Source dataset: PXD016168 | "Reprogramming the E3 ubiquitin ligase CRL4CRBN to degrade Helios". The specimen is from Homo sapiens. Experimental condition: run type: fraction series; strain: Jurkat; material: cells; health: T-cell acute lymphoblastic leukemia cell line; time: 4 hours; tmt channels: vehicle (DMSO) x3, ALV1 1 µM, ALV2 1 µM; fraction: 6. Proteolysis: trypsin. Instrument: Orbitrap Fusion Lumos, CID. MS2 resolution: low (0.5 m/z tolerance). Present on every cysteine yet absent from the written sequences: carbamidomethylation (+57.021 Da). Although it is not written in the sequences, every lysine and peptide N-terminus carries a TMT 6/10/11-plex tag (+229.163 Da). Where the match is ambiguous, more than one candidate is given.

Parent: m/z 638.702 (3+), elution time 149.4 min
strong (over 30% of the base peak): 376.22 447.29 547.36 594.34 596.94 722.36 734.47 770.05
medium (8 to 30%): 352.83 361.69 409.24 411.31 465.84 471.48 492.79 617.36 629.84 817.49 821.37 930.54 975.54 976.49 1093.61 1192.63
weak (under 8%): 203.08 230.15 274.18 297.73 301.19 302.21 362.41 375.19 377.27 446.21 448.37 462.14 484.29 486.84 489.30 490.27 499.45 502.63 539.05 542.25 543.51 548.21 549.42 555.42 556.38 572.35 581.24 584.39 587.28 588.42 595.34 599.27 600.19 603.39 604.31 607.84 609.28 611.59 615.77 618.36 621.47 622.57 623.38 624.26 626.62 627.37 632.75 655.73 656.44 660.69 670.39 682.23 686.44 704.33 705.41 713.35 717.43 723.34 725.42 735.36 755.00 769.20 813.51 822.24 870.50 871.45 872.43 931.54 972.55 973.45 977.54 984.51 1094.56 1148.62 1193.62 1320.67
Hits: {"ALQQFLYVQM(+15.99)AK": 0.99}
Mods: oxidation on M10 | Chemical formula: C83[13C]8H146N18[15N]2O22S | Source protein: Transcription elongation factor SPT6 (SUPT6H, Q7KZ85) | Location: 716-727 | Taxon: Homo sapiens | Precursor neutral mass: 1913.084 Da | Stretches of unproven order: L2-Q3
Peaks accounted for:
734.47,b10^2+
547.36,b7^2+
447.29,y2
596.94,b8^2+
376.22,y1
722.36,y4
594.34,y3
770.05,b11^2+
465.84,b6^2+
930.54,b6
1093.61,b7
1192.63,b8
492.79,y6^2+
409.24,b5^2+
411.31,y5^2+
361.69,y4^2+
821.37,y5
817.49,b5
931.54,b6 iso1
705.41,y4-17
723.34,y4 iso1
1193.62,b8 iso1
670.39,b4
377.27,y1 iso1
984.51,y6
1094.56,b7 iso1
595.34,y3 iso1
704.33,y4-18
822.24,y5 iso1
301.19,b1
448.37,y2 iso1
549.42,y7^2+
1320.67,b9
542.25,b3